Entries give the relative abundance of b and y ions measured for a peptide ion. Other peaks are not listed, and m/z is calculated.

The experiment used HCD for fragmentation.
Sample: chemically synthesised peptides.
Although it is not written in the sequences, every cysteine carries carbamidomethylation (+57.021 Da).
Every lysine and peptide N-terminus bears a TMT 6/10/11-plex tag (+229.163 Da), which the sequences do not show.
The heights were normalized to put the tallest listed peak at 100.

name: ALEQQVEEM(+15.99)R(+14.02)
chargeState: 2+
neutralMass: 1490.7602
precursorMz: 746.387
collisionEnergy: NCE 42
peaks:
  189.135: 75  # y1
  301.207: 100  # b1
  336.170: 6  # y2
  414.291: 65  # b2
  465.213: 2  # y3
  543.334: 78  # b3
  671.393: 66  # b4
  799.451: 61  # b5
  898.520: 20  # b6
  1027.562: 21  # b7
  1156.605: 7  # b8

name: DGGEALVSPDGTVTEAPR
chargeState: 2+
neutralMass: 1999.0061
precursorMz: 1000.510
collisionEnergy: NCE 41
peaks:
  175.119: 17  # y1
  272.172: 25  # y2
  343.209: 42  # y3
  345.197: 35  # b1
  402.219: 10  # b2
  459.240: 16  # b3
  472.251: 6  # y4
  573.299: 7  # y5
  588.283: 67  # b4
  659.320: 84  # b5
  672.367: 5  # y6
  771.394: 6  # y15^2+
  772.404: 75  # b6
  773.415: 10  # y7
  830.437: 100  # y8
  871.472: 48  # b7
  945.464: 5  # y9
  958.504: 29  # b8
  1042.516: 21  # y10
  1129.548: 25  # y11
  1170.584: 10  # b10
  1228.617: 17  # y12
  1328.653: 2  # b12
  1341.701: 5  # y13
  1412.738: 8  # y14
  1598.802: 1  # y16
  1655.823: 12  # y17

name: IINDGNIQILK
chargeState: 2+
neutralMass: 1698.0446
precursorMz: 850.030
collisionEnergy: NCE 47
peaks:
  343.254: 100  # b1
  376.276: 51  # y1
  456.338: 31  # b2
  489.360: 35  # y2
  570.381: 15  # b3
  602.444: 13  # y3
  685.408: 35  # b4
  730.502: 7  # y4
  742.430: 16  # b5
  843.586: 3  # y5
  856.473: 50  # b6
  969.557: 11  # b7
  1014.651: 2  # y7
  1097.615: 8  # b8

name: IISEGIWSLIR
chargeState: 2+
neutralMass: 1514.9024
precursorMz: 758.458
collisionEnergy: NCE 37
peaks:
  175.119: 79  # y1
  288.203: 8  # y2
  343.254: 100  # b1
  401.287: 7  # y3
  456.338: 38  # b2
  488.319: 8  # y4
  543.370: 15  # b3
  672.413: 21  # b4
  674.398: 10  # y5
  729.434: 46  # b5
  787.482: 3  # y6
  842.518: 56  # b6
  844.504: 38  # y7
  973.547: 8  # y8
  1028.598: 11  # b7
  1060.579: 38  # y9
  1115.630: 15  # b8
  1173.663: 55  # y10
  1228.714: 4  # b9
  1341.798: 8  # b10

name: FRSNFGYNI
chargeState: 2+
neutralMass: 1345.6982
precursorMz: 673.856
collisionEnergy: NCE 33
peaks:
  132.102: 5  # y1
  246.145: 21  # y2
  367.711: 5  # b4^2+
  377.239: 2  # b1
  409.208: 2  # y3
  441.245: 5  # b5^2+
  469.756: 19  # b6^2+
  533.340: 5  # b2
  551.288: 36  # b7^2+
  608.309: 100  # b8^2+
  613.298: 1  # y5
  620.372: 1  # b3
  734.415: 4  # b4
  881.483: 3  # b5
  938.505: 10  # b6
  970.474: 2  # y8
  1101.568: 13  # b7
  1215.611: 3  # b8

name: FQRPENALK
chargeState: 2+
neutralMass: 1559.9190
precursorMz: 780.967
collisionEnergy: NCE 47
peaks:
  376.276: 71  # y1
  377.239: 100  # b1
  444.250: 4  # b5^2+
  489.360: 14  # y2
  501.272: 4  # b6^2+
  505.297: 65  # b2
  560.397: 12  # y3
  661.398: 19  # b3
  674.440: 11  # y4
  803.482: 5  # y5
  887.494: 13  # b5
  900.535: 17  # y6
  1001.537: 7  # b6

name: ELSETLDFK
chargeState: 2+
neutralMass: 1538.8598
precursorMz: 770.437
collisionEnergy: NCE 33
peaks:
  359.213: 46  # b1
  376.276: 21  # y1
  472.297: 24  # b2
  523.344: 100  # y2
  559.329: 11  # b3
  638.371: 15  # y3
  688.371: 18  # b4
  751.455: 9  # y4
  789.419: 14  # b5
  852.503: 12  # y5
  902.503: 6  # b6
  981.545: 5  # y6
  1017.530: 39  # b7
  1068.578: 11  # y7
  1164.599: 3  # b8
  1181.661: 8  # y8

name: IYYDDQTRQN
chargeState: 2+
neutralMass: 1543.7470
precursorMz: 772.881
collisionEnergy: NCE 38
peaks:
  261.119: 12  # y2
  343.254: 90  # b1
  417.220: 10  # y3
  506.318: 49  # b2
  642.825: 37  # b8^2+
  646.327: 100  # y5
  669.381: 24  # b3
  761.354: 69  # y6
  784.408: 71  # b4
  899.435: 82  # b5
  1027.493: 24  # b6
  1039.444: 27  # y8
  1202.507: 47  # y9

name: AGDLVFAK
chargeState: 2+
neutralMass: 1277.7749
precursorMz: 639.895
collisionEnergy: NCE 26
peaks:
  301.207: 14  # b1
  358.229: 5  # b2
  376.276: 17  # y1
  447.313: 17  # y2
  473.256: 100  # b3
  586.340: 22  # b4
  594.381: 39  # y3
  685.408: 35  # b5
  693.450: 20  # y4
  806.534: 75  # y5
  832.477: 13  # b6
  903.514: 11  # b7
  921.561: 6  # y6
  978.582: 13  # y7

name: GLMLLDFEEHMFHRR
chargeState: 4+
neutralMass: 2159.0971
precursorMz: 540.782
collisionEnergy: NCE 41
peaks:
  175.119: 38  # y1
  287.192: 17  # b1
  331.220: 2  # y2
  373.698: 2  # y5^2+
  400.276: 76  # b2
  442.227: 19  # y6^2+
  468.279: 1  # y3
  506.748: 11  # y7^2+
  531.316: 100  # b3
  571.270: 10  # y8^2+
  615.347: 2  # y4
  644.400: 39  # b4
  644.804: 26  # y9^2+
  702.317: 19  # y10^2+
  746.388: 2  # y5
  758.859: 7  # y11^2+
  815.401: 2  # y12^2+
  872.511: 3  # b6

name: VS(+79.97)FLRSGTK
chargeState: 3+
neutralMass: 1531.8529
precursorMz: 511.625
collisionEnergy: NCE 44
peaks:
  239.165: 4  # y2^2+
  329.239: 35  # b1
  376.276: 63  # y1
  389.243: 15  # y5^2+
  445.785: 10  # y6^2+
  477.323: 31  # y2
  496.237: 3  # b2
  519.319: 13  # y7^2+
  534.345: 57  # y3
  621.377: 100  # y4

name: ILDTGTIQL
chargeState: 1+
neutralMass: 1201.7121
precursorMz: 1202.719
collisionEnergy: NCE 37
peaks:
  260.160: 2  # y2
  343.254: 75  # b1
  456.338: 33  # b2
  571.365: 100  # b3
  672.413: 18  # b4
  729.434: 28  # b5
  830.482: 36  # b6
  943.566: 8  # b7
  1071.625: 4  # b8

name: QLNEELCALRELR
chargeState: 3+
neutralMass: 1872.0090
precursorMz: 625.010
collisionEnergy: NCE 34
peaks:
  175.119: 33  # y1
  288.203: 100  # y2
  515.795: 33  # y8^2+
  580.316: 17  # y9^2+
  714.398: 17  # b4
  793.414: 83  # b11^2+
  843.441: 33  # b5
  849.956: 17  # b12^2+